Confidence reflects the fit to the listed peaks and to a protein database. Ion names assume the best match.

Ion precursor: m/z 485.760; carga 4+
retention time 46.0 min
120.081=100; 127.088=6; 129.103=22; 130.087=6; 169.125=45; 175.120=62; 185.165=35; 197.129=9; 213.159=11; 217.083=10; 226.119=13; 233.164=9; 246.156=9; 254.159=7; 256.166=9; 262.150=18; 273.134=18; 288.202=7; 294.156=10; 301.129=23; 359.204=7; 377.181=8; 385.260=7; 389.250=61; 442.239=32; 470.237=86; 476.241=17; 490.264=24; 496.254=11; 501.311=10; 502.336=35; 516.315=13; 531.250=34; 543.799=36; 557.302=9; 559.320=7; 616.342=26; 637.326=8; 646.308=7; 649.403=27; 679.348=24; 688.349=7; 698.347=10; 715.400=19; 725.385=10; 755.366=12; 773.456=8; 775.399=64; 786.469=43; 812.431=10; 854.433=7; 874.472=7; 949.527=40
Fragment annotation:
120.081: F immonium
470.237: b4
175.120: y1
389.250: y3
786.469: y6
949.527: y7
543.799: y8++
502.336: y4
442.239: a4
649.403: y5
679.348: y11++
301.129: int. HY
273.134: int. HY-CO
755.366: b7
496.254: b9++
217.083: int. SE
698.347: b6
294.156: int. GVH
854.433: b8
646.308: b11++
254.159: b2
288.202: y2
Sequence: RPSEIDGVHYHFITIR
Certainty: secure
PTMs: none | Chemical formula: C88H134N26O24 | Explained intensity: 58% | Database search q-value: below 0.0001 | Protein: Guanylate kinase (gmk, Q57EQ3) | Position in protein: 54-69 | Organism: Brucella abortus | Observed mass: 1939.011 Da | Order taken from the database: R1-P2, S3-E4

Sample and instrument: Sample origin: Brucella abortus. Conditions of this sample: strain: 104-M; material: cells. Peptides were generated by digestion with trypsin. Source instrument: Q Exactive.